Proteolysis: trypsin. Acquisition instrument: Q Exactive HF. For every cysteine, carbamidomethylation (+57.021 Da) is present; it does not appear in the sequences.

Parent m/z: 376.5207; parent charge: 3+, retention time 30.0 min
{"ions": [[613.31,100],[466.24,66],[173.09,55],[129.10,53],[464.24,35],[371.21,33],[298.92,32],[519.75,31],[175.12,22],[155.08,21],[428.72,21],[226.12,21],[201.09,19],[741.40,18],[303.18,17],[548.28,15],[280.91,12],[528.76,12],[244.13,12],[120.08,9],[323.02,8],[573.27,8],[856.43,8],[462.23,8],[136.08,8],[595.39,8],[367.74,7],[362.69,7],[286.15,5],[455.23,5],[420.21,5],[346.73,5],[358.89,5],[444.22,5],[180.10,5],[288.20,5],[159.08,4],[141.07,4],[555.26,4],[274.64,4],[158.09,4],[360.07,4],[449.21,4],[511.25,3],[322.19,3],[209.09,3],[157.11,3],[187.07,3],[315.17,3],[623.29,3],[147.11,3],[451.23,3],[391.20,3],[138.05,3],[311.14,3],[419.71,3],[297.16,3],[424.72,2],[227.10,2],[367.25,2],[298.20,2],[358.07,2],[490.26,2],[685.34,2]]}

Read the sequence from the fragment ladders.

A precursor at m/z 376.5207 with charge 3+ means a neutral mass of 1126.540 Da.

The y series is read from the C-terminus and starts from water plus a proton (19.018):
y1 175.12: +156.10 = R
y2 303.18: +128.06 = Q
y3 466.24: +163.06 = Y
y4 613.31: +147.07 = F
y5 741.40: +128.09 = K
y6 856.43: +115.03 = D
Step from the final y ion to the whole peptide (MH+): 271.12 = perhaps D + R (order unknown)

What the steps support is [271.12]DKFYQR; they leave the rest open.

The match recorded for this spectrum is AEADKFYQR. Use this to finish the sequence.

The gap of 271.12 is AEA, calculated 271.117.
Total: 1126.541 Da calculated, 1126.540 Da from the precursor.

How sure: 0.99
Fragment assignments: {"175.12": "y1", "303.18": "y2", "466.24": "y3", "613.31": "y4", "741.40": "y5", "371.21": "y5^2", "856.43": "y6", "428.72": "y6^2", "464.24": "y7^2", "528.76": "y8^2", "201.09": "b2", "157.11": "y1-18", "158.09": "y1-17", "286.15": "y2-17", "449.21": "y3-17", "362.69": "y5-17^2", "419.71": "y6-18^2", "420.21": "y6-17^2", "455.23": "y7-18^2", "519.75": "y8-18^2", "173.09": "a2", "244.13": "a3", "159.08": "int. AD-28", "187.07": "int. AD", "311.14": "int. FY", "315.17": "int. ADK", "391.20": "int. DKF", "462.23": "int. ADKF", "120.08": "imm F", "136.08": "imm Y"}